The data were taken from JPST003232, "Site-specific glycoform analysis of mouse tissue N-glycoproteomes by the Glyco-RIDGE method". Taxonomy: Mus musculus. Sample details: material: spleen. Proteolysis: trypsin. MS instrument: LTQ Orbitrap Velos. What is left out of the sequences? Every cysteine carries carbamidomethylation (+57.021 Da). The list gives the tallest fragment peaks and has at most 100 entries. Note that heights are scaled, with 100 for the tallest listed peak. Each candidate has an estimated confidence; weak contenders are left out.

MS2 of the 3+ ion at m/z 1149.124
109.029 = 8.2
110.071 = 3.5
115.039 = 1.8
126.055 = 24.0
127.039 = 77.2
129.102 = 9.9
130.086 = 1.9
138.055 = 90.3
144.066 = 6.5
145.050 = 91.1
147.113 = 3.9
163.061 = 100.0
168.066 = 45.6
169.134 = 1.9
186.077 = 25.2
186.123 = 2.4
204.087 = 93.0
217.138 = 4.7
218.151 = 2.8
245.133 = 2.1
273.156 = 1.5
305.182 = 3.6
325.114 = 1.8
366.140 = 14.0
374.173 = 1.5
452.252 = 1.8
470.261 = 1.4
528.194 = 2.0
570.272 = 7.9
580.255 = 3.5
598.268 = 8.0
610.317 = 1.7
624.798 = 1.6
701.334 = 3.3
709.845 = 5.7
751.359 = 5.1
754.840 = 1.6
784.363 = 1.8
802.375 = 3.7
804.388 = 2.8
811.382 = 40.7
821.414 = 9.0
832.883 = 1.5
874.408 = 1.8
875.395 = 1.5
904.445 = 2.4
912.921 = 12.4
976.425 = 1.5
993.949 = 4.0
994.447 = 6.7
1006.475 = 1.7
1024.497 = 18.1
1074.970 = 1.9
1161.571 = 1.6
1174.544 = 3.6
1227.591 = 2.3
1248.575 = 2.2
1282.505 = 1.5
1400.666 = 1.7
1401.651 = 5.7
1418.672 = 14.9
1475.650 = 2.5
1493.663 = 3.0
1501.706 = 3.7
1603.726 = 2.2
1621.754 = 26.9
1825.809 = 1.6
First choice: IMESHPN[+2026.6870]GTFSAK
Assignment confidence: 90%
Modified residues: an N-glycan of composition HexNAc2Hex10 on N7; Intensity explained: 55%; Backbone bonds with an ion: 8 of 12; Source protein: Immunoglobulin heavy constant mu (Ighm, P01872); Location: 274-286; Measured neutral mass: 3444.350 Da; Residues the ladder does not order: I1-M2, S4-H5, P6-N7, G8-T9
Marked peaks:
- 204.087: HexNAc oxonium
- 138.055: HexNAc fragment oxonium
- 168.066: HexNAc-2H2O oxonium
- 811.382: Y1++
- 1621.754: Y1+
- 186.077: HexNAc-H2O oxonium
- 1418.672: Y0+
- 366.140: HexHexNAc oxonium
- 912.921: Y2++
- 129.102: y1-H2O+
- 821.414: y8+
- 598.268: b5+
- 570.272: a5+
- 994.447: Y3++ isotope
- 144.066: HexNAc fragment oxonium
- 709.845: Y0++
- 217.138: a2+
- 993.949: Y3++
- 147.113: y1+
- 1174.544: y11+
- 305.182: y3+
- 580.255: b5-H2O+
- 110.071: H immonium
- 804.388: y8-NH3+
- 218.151: y2+
- 245.133: b2+
- 528.194: Hex2HexNAc oxonium
- 130.086: y1-NH3+
- 1074.970: Y4++
- 452.252: y4+
- 610.317: y6+
- 374.173: b3+